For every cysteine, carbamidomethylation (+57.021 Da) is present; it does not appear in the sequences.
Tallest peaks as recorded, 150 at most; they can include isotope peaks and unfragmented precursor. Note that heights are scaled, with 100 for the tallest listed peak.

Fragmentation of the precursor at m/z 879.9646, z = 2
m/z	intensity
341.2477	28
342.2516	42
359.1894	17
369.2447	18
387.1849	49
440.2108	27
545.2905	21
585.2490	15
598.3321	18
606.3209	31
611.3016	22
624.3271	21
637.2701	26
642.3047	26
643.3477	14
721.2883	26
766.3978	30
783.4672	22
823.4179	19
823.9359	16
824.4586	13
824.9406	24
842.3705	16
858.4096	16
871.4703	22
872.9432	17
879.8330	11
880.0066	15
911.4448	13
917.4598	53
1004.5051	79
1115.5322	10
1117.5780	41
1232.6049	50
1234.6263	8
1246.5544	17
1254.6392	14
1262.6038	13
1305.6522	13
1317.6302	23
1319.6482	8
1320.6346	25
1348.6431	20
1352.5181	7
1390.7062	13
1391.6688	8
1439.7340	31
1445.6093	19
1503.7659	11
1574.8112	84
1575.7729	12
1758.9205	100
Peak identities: 917.46 = y7; 1004.51 = y8; 1117.58 = y9; 1232.60 = y10; 1319.65 = y11; 1390.71 = y12; 1503.77 = y13; 1574.81 = y14; 823.42 = y15²⁺; 369.24 = b4; 387.18 = y3-NH3; 624.33 = b7-H2O; 824.46 = b9-H2O; 1758.92 = precursor
Best hit: LAALASDISEDRLQEK (99%)
Mods: none
Chemical formula: C74H127N21O28
Matched intensity: 43%
Observed mass: 1757.915 Da
Stretches of unproven order: E10-K16

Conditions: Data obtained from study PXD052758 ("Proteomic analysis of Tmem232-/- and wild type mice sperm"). Species sampled: Mus musculus. Digested with trypsin. Source instrument: timsTOF Pro. The software merged each recognised isotope cluster into one peak at charge 1.